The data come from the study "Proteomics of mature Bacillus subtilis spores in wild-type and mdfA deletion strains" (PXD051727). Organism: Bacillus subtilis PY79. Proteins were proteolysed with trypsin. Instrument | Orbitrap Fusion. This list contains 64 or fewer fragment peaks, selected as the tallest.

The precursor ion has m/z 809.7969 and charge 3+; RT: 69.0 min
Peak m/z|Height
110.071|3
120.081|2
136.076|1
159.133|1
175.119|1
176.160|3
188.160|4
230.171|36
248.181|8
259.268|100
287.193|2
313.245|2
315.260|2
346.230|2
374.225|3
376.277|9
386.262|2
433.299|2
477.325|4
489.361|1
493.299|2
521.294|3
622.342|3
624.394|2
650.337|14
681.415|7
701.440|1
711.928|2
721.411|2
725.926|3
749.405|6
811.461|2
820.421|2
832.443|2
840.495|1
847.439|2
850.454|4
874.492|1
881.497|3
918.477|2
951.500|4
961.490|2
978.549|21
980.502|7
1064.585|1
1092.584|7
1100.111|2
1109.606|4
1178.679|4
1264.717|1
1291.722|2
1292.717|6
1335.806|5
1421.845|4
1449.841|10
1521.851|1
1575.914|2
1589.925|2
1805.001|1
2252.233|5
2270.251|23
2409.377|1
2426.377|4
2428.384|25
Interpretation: (tmt)-GSFEVTEIK(tmt)PAEGFTK(tmt)
Probability correct: 0.99
Chemical formula: C103[13C]12H182N21[15N]3O32
Precursor error: +1.0 ppm
Backbone bonds with an ion: 13 of 15
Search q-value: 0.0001
Order taken from the database: E7-I8, A11-E12
Identified fragments:
imm F 120.081
whole tag 230.171
b1 287.193
a2 346.230
b2 374.225
y1 376.277
y2 477.325
a3 493.299
b3 521.294
a4 622.342
y3 624.394
b4 650.337
y4 681.415
internal TEIK(tmt) 701.440
a5 721.411
b5 749.405
b6-H2O 832.443
b6 850.454
y6 881.497
b7-H2O 961.490
y7 978.549
a8 1064.585
b8 1092.584
y8 1335.806
a9 1421.845
b9 1449.841